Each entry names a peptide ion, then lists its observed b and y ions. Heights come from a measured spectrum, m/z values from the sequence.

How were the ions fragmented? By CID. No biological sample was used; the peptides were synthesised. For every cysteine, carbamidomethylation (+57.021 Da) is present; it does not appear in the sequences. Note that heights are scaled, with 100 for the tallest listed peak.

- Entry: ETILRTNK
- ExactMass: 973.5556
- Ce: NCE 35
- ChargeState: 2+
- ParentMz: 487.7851
#m/z  rel_int  annotation
147.113  13  y1
231.098  13  b2
261.156  15  y2
316.198  19  y5²⁺
344.182  28  b3
357.711  2  b6²⁺
362.203  36  y3
372.740  98  y6²⁺
414.732  11  b7²⁺
423.264  100  y7²⁺
457.266  42  b4
518.305  66  y4
613.367  38  b5
631.389  100  y5
714.414  9  b6
744.473  64  y6
828.457  49  b7
845.520  6  y7

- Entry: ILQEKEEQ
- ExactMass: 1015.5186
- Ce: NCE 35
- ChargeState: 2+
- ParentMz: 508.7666
#m/z  rel_int  annotation
227.175  35  b2
355.234  27  b3
371.211  14  b6²⁺
395.682  46  y6²⁺
452.225  32  y7²⁺
484.277  5  b4
533.257  8  y4
612.372  5  b5
662.299  41  y5
790.358  100  y6
870.457  22  b7
903.442  5  y7

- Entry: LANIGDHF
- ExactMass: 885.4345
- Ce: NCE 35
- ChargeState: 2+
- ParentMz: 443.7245
#m/z  rel_int  annotation
166.086  22  y1
185.128  31  b2
238.100  2  y4²⁺
294.642  1  y5²⁺
299.171  19  b3
303.145  18  y2
351.664  15  y6²⁺
361.185  13  b7²⁺
387.182  6  y7²⁺
412.255  36  b4
418.172  7  y3
469.277  5  b5
475.194  90  y4
588.278  17  y5
702.321  100  y6
721.363  20  b7
773.358  17  y7